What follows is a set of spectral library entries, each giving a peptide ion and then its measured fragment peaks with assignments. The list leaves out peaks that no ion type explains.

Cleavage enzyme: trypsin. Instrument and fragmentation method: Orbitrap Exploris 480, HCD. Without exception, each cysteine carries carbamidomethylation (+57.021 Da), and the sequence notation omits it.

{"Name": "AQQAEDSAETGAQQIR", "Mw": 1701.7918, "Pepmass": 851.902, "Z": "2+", "productMz": [1304.614, 200.103, 1375.653, 1175.565, 1060.537, 773.427, 902.472, 672.382, 328.160, 973.515, 1503.707, 175.119, 101.071, 399.199, 183.076, 544.320, 416.262, 311.135, 288.203, 615.356, 528.243, 1287.572, 743.342, 172.108], "height": [999, 944, 933, 911, 838, 707, 706, 628, 576, 570, 533, 525, 471, 412, 347, 319, 272, 222, 217, 185, 154, 139, 137, 119], "assignment": ["y12", "b2", "y13", "y11", "y10", "y7", "y8", "y6", "b3", "y9", "y14", "y1", "imm(Q)", "b4", "b2-NH3", "y4", "y3", "b3-NH3", "y2", "y5", "b5", "y12-NH3", "y14-H2O++", "a2"]}
Certainty: 99%